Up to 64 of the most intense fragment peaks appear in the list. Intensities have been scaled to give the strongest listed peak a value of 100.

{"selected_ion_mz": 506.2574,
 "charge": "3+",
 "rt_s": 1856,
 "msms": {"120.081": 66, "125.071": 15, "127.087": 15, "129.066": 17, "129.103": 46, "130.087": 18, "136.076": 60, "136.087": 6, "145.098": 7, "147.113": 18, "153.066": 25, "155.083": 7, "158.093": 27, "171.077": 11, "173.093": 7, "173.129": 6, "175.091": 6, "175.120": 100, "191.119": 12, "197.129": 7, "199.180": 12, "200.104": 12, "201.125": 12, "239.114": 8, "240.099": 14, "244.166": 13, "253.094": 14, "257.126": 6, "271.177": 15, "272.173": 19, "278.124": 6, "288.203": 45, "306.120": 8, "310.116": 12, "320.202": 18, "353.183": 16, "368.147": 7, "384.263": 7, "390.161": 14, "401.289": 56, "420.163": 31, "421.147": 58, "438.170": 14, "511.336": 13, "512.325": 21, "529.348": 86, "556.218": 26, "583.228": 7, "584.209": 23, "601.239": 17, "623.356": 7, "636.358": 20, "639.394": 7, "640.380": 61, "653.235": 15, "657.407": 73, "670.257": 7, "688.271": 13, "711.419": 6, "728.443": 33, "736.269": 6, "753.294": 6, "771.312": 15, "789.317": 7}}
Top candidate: QGHDYSTAQQLLR (99%)
Mods: none
Elemental formula: C64H101N21O22
Theoretical neutral mass: 1515.7430 Da
Mass error: +4.9 ppm
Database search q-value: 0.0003
Taxon: Homo sapiens
Neutral mass: 1515.750 Da
Residues the ladder does not order: Q1-D4
Fragment assignments: 175.12 = y1+ | 288.20 = y2+ | 401.29 = y3+ | 529.35 = y4+ | 657.41 = y5+ | 728.44 = y6+ | 438.17 = b4+ | 601.24 = b5+ | 688.27 = b6+ | 789.32 = b7+ | 271.18 = y2-NH3+ | 384.26 = y3-NH3+ | 511.34 = y4-H2O+ | 512.33 = y4-NH3+ | 640.38 = y5-NH3+ | 711.42 = y6-NH3+ | 306.12 = b3-NH3+ | 420.16 = b4-H2O+ | 421.15 = b4-NH3+ | 583.23 = b5-H2O+ | 584.21 = b5-NH3+ | 670.26 = b6-H2O+ | 771.31 = b7-H2O+ | 158.09 = a2+ | 145.10 = TA-CO internal | 155.08 = TA-H2O internal | 173.09 = TA internal | 200.10 = AQ internal | 253.09 = HD internal | 257.13 = QQ internal | 310.12 = GHD internal | 136.08 = imm Y

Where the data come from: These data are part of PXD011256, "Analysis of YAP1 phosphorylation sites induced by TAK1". Source organism: Homo sapiens. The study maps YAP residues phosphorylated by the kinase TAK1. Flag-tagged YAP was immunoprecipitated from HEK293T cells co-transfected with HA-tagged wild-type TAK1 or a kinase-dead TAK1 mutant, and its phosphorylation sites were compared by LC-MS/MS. The sample: strain: HEK293T; material: cells; genotype: Flag-YAP with HA-TAK1 overexpression; extract: anti-Flag immunoprecipitate (YAP). Proteins were cut into peptides with trypsin. Instrument: LTQ Orbitrap Elite (fragmentation by HCD).